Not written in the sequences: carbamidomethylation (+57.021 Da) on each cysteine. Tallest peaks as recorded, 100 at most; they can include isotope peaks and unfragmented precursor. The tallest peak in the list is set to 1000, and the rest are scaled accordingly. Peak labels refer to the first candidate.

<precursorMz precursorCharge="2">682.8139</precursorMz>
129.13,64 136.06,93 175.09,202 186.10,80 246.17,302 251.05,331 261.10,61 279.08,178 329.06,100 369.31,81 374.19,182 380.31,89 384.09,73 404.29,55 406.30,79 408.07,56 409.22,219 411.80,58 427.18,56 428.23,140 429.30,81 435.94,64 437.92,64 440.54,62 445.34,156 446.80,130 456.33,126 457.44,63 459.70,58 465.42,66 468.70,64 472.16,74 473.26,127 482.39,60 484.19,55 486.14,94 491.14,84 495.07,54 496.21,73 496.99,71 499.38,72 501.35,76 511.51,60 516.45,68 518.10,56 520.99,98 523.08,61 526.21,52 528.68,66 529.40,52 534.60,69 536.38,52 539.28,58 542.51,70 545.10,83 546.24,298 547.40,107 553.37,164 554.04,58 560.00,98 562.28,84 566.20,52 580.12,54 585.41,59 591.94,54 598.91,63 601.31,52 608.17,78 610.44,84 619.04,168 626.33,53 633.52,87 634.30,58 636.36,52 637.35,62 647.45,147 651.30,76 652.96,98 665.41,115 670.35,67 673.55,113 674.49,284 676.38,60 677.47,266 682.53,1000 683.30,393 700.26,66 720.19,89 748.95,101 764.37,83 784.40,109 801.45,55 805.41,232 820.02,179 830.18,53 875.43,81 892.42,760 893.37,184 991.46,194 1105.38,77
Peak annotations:
129.13 b2
136.06 imm Y
175.09 y1
246.17 y2
374.19 b4
409.22 y3
446.80 y7²⁺
473.26 b5
496.21 y8²⁺
529.40 y4-NH3
546.24 y4
547.40 y4 iso1
553.37 y9²⁺
619.04 y10²⁺
647.45 y11²⁺
670.35 b7-H2O
677.47 y5
801.45 b8-H2O
805.41 y6
875.43 y7-NH3
892.42 y7
893.37 y7 iso1
991.46 y8
What it could be: {"AGMNVSQMHYAR": 0.99}
Molecular formula: C56H89N19O17S2
Monoisotopic mass: 1363.6125 Da
Precursor mass error: +0.5 ppm
Backbone bonds with an ion: 11 of 11
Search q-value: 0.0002
Protein match: Phosphomethylpyrimidine synthase (thiC, A0ABU5LMT7)
Location: 122-133
Residues whose order the peaks leave open: none

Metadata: Species in the dataset: Rhizobium sp. Leaf68 and Sphingomonas sp. Leaf257. Digested with trypsin. Data were collected with HCD fragmentation on Orbitrap Fusion. Fragment m/z values are accurate only to about 0.5.